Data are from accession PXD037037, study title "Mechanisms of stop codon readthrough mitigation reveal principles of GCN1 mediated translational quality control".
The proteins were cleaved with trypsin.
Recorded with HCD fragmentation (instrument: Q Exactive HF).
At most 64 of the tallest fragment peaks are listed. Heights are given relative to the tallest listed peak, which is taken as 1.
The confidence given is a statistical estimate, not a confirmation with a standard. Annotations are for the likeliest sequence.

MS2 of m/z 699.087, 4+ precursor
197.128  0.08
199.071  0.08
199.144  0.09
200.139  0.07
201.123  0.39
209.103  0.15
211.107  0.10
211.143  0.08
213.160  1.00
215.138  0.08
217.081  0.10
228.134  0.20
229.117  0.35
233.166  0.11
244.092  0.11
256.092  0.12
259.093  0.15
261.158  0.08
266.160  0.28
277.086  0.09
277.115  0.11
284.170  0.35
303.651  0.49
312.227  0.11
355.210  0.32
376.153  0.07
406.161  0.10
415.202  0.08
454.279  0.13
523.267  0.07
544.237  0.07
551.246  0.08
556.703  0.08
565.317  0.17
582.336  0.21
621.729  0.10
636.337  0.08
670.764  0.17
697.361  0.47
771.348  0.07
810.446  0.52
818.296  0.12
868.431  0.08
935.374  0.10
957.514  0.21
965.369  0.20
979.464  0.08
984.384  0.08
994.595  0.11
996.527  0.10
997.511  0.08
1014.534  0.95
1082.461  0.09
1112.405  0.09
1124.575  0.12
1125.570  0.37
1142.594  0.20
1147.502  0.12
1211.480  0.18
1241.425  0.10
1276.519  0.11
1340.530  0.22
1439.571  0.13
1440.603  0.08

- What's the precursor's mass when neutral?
  2792.319 Da. Working: subtract the proton mass 1.00728 from the m/z, then multiply by 4.

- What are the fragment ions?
  int VV	199.144
int VQ-CO	200.139
int VE-CO	201.123
int AH	209.103
int VE-H2O	211.107
b2	213.160
int VQ	228.134
int VE	229.117
int FL-CO	233.166
int DQ	244.092
int EE	259.093
int FL	261.158
y2-H2O	266.160
int EM(+15.99)	277.086
int EF	277.115
y2	284.170
b3	312.227
y3	355.210
int VEM(+15.99)	376.153
int EFE	406.161
y4	454.279
y5	582.336
y6	697.361
y7	810.446
y8	957.514
y9-H2O	996.527
y9-NH3	997.511
y9	1014.534
y10-H2O	1124.575
y10-NH3	1125.570
y10	1142.594

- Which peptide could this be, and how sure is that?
  LVVEM(+15.99)GGRC(+57.02)EFEEVQGFLDQVAHK
Confidence: very strong
Lower-ranked matches: none in contention

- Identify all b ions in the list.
  b2 and b3.